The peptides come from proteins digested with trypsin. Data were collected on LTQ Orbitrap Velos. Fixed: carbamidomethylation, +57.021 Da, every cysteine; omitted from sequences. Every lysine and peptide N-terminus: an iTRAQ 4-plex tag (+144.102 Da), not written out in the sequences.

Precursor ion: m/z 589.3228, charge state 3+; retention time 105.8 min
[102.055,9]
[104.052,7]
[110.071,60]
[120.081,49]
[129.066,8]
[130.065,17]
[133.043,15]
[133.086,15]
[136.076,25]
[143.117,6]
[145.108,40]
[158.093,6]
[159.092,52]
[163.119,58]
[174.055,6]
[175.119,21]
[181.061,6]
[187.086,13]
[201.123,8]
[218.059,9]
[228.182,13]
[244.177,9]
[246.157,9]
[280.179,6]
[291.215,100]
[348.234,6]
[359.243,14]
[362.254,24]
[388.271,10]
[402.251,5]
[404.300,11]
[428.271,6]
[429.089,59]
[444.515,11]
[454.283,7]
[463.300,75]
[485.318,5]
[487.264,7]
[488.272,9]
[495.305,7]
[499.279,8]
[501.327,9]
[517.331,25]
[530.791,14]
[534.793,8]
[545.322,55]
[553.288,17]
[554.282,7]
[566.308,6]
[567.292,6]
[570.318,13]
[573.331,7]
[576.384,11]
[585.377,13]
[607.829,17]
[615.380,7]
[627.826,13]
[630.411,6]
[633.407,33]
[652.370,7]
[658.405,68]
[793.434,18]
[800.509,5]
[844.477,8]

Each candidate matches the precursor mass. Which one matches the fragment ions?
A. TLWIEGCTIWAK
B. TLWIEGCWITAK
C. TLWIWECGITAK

Answer: C

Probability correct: 99%
Ions assigned:
102.055: Imm-E
133.043: Imm-C(cam)
145.108: intact tag
159.092: Imm-W
218.059: int(CG)
246.157: b(1)
280.179: y(4)-NH3 2+
291.215: y(1)
359.243: b(2)
362.254: y(2)
463.300: y(3)
517.331: a(3)
545.322: b(3)
576.384: y(4)
630.411: a(4)
633.407: y(5)
658.405: b(4)
793.434: y(6)
844.477: b(5)